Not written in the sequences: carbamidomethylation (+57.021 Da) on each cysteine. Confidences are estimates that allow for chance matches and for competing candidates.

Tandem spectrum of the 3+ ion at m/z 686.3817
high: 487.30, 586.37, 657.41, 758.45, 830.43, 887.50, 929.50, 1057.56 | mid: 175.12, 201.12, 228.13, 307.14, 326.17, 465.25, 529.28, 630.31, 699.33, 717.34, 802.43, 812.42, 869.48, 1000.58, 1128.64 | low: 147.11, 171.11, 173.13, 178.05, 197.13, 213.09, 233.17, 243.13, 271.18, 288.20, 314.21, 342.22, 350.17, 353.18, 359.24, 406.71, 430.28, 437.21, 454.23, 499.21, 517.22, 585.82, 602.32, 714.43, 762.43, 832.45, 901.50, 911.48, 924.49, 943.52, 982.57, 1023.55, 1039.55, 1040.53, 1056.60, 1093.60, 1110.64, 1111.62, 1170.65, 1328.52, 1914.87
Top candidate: KGESDISIVQLETAVGAAIR, very high
PTMs: none; Theoretical neutral mass: 2056.1164 Da; Mass error: +3.3 ppm; Share of listed intensity explained: 88%; Bond coverage: 15 of 19; Taxon: Gibberella zeae; Neutral mass: 2056.123 Da; Order not shown by the fragments: K1-D5
Fragment annotation: 175.12 y1; 288.20 y2; 359.24 y3; 430.28 y4; 487.30 y5; 586.37 y6; 657.41 y7; 758.45 y8; 887.50 y9; 1000.58 y10; 1128.64 y11; 517.22 b5; 630.31 b6; 717.34 b7; 830.43 b8; 929.50 b9; 465.25 b9++; 1057.56 b10; 529.28 b10++; 585.82 b11++; 271.18 y2-NH3; 342.22 y3-NH3; 869.48 y9-H2O; 982.57 y10-H2O; 1111.62 y11-NH3; 499.21 b5-H2O; 307.14 b6-NH3++; 699.33 b7-H2O; 350.17 b7-H2O++; 812.42 b8-H2O; 406.71 b8-H2O++; 1039.55 b10-H2O; 1040.53 b10-NH3; 602.32 a6; 802.43 a8; 901.50 a9; 171.11 internal AV; 173.13 internal IS-CO; 201.12 internal IS; 228.13 internal VQ; 243.13 internal LE; 314.21 internal ISI

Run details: The sample is from Fusarium graminearum. Experimental condition: extract: stress granule-enriched fraction. Proteins were cut into peptides with trypsin. Instrument of acquisition: Q Exactive.